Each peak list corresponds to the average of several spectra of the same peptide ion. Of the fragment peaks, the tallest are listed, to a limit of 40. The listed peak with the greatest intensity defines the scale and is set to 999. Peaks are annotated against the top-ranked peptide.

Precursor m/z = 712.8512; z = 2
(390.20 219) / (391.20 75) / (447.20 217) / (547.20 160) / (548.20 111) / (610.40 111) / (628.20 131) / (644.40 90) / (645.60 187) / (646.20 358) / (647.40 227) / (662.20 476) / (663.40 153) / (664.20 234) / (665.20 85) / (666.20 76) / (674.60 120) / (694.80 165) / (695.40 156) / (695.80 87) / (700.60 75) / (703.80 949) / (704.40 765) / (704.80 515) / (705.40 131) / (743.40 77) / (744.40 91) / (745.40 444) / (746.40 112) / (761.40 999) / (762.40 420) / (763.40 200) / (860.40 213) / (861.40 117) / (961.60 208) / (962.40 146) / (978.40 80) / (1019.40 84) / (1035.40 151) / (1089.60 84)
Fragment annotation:
mz,ion
390.20,y3 +SQR
447.20,y4 +G
662.20,y6 +NT
761.40,y7 +V
860.40,y8 +V
961.60,y9 +T
1089.60,y11 +GA
664.20,b7
978.40,b10 +VNT
1035.40,b11 +G
743.40,y7-18
547.20,b6-18
646.20,b7-18
745.40,b8-18
703.80,parent-18^2
391.20,y3 iso1
665.20,b7 iso1
746.40,b8-18 iso1
762.40,y7 iso1
861.40,y8 iso1
962.40,y9 iso1
Putative peptide: GMFGATVVNTGSQR
Posterior probability: 99%
Chemical formula: C59H97N19O20S | Bonds covered: 7 of 13 | Order not shown by the fragments: G1-F3, G4-A5, N9-T10, S12-R14

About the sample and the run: Sampled organism(s): Danio rerio. Dissociation method: CID. Expect fragment mass errors of up to 0.5 m/z.